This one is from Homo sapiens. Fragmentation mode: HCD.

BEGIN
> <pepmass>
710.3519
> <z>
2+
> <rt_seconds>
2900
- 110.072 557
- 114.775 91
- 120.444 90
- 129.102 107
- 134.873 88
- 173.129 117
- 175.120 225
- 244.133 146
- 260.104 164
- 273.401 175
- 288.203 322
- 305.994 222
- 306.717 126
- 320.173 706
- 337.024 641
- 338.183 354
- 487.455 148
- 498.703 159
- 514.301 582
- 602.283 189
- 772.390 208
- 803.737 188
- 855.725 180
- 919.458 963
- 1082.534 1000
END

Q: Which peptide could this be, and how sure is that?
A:
1) SLHYFEEPELR [0.99]

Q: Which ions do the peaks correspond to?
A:
H immonium	110.072
a2	173.129
y1	175.120
y2	288.203
b3-H2O	320.173
b3	338.183
y4	514.301
y6	772.390
y7	919.458
y8	1082.534

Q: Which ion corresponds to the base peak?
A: The ion observed at m/z 1082.534 is y8. It represents the last 8 residues (YFEEPELR), charge 1+.

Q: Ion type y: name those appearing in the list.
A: y1, y2, y4, y6, y7 and y8.

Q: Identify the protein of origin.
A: Cleavage and polyadenylation specificity factor subunit 1 (CPSF1, Q10570), residues 119 to 129.